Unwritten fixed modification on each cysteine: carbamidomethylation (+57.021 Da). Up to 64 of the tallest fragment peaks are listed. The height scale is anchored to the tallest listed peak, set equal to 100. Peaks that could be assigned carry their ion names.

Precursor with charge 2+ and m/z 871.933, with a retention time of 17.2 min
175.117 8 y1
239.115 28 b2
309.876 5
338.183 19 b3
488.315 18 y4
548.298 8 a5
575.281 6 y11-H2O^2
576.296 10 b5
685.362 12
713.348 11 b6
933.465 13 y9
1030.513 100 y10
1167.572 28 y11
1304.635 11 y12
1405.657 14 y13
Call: THVTHHPGSEGDVTLR, confident
Mods: none; Calculated monoisotopic mass: 1741.8496 Da; Intensity explained: 94%; Backbone bonds with an ion: 8 of 15; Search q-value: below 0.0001; From protein: H-2 class I histocompatibility antigen, Q10 alpha chain (H2-Q10, P01898); Location: 211-226; Protein's organism: Mus musculus; Measured neutral mass: 1741.851 Da

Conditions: The sample under study is from Mus musculus. Conditions of this sample: material: liver; extract: carbamyl-lysine peptide immunoenrichment. Proteolysis was carried out with trypsin. Fragmentation by HCD; spectra measured on Orbitrap Fusion Lumos.